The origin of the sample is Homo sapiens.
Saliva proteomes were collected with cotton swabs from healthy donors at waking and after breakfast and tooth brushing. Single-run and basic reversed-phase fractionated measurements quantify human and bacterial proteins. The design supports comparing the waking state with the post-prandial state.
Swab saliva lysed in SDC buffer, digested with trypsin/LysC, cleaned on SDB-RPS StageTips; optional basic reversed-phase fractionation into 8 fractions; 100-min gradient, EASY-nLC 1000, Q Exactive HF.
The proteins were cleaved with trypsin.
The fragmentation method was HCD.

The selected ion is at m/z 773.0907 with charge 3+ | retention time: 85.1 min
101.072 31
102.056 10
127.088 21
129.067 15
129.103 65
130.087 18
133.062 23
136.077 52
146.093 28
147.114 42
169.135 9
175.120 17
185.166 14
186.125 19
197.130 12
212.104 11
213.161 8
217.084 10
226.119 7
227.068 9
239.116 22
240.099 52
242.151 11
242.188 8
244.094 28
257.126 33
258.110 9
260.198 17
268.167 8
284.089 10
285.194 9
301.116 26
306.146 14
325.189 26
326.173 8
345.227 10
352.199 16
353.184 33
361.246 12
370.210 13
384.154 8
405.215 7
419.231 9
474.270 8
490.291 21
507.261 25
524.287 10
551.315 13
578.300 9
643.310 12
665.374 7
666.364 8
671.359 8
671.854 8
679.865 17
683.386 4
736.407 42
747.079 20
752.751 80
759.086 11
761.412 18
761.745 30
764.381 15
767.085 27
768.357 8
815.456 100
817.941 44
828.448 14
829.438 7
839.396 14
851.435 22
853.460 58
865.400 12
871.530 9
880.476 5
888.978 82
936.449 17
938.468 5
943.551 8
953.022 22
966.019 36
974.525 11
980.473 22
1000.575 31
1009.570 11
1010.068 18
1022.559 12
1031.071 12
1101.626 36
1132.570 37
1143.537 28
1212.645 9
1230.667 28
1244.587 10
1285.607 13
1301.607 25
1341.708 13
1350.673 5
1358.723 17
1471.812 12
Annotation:
  147.114 y_1 +K
  260.198 y_2 +L
  361.246 y_3 +T
  490.291 y_4 +E
  815.456 y_7 +PLD
  943.551 y_8 +K
  1000.575 y_9 +G
  1101.626 y_10 +T
  551.315 y_10^2
  1230.667 y_11 +E
  1358.723 y_12 +Q
  679.865 y_12^2
  1471.812 y_13 +L
  736.407 y_13^2
  817.941 y_14^2 +Y
  853.460 y_15^2 +A
  888.978 y_16^2 +A
  974.525 y_17^2 +K(+43.01)
  1031.071 y_18^2 +I
  257.126 b_2 +QQ
  370.210 b_3 +I
  683.386 b_6 +K(+43.01)AA
  129.103 y_1-H2O
  130.087 y_1-NH3
  242.188 y_2-H2O
  1212.645 y_11-H2O
  1341.708 y_12-NH3
  671.359 y_12-NH3^2
  966.019 y_17-NH3^2
  1022.559 y_18-NH3^2
  239.116 b_2-H2O
  240.099 b_2-NH3
  352.199 b_3-H2O
  353.184 b_3-NH3
  524.287 b_4-NH3
  665.374 b_6-H2O
  666.364 b_6-NH3
  828.448 b_7-H2O
  101.072 a_1
  767.085 precursor-H2O^3
  186.125 internal GK
  242.151 internal QI
  258.110 internal QE
  285.194 internal IK(+43.01)
  306.146 internal AAY
  326.173 internal PLD
  405.215 internal YLQ
  419.231 internal AAYL
  102.056 Imm-E
  136.077 Imm-Y
Sequence: QQIK(+43.01)AAYLQETGKPLDETLK
Probability correct: 99%
PTMs: carbamylation on K4
Theoretical neutral mass: 2316.2325 Da
Share of listed intensity explained: 59%
Bond coverage: 16 of 19
Measured neutral mass: 2316.250 Da